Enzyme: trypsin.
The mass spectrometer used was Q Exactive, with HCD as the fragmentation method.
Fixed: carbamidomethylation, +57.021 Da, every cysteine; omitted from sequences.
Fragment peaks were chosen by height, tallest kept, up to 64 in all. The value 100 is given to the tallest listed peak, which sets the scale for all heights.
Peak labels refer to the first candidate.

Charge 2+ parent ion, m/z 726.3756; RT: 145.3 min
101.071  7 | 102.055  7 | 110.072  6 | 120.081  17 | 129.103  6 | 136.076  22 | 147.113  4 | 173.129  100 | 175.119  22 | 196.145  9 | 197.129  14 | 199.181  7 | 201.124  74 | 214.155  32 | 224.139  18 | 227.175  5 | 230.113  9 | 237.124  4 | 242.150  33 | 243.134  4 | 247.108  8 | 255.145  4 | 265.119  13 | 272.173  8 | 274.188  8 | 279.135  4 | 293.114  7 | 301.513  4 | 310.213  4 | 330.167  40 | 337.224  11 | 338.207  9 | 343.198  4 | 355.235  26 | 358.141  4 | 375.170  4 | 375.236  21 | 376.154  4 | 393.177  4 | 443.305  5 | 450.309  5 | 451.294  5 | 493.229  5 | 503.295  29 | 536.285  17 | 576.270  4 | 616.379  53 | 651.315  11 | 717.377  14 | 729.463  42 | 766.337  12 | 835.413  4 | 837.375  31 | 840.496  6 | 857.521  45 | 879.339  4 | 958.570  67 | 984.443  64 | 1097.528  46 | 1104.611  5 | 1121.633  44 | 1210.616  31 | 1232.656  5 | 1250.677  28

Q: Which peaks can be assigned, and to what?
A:
m/z 101.071: a1
m/z 120.081: immonium F
m/z 136.076: immonium Y
m/z 175.119: y1
m/z 214.155: a2
m/z 224.139: b2-18
m/z 242.150: b2
m/z 255.145: y2-17
m/z 272.173: y2
m/z 337.224: b3-18
m/z 338.207: b3-17
m/z 355.235: b3
m/z 450.309: b4-18
m/z 451.294: b4-17
m/z 536.285: y4
m/z 651.315: y5
m/z 717.377: parent-18^2+
m/z 766.337: y6
m/z 837.375: y7
m/z 984.443: y8
m/z 1097.528: y9
m/z 1210.616: y10

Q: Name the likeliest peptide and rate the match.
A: QLIIFADDTYPR (prob. 90%)

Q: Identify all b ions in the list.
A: b2 and b3.

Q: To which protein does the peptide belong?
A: Splicing factor 3B subunit 3 (sf3b3, Q1LVE8, Danio rerio), residues 1020 to 1031; number of other genes with the same peptide: 9.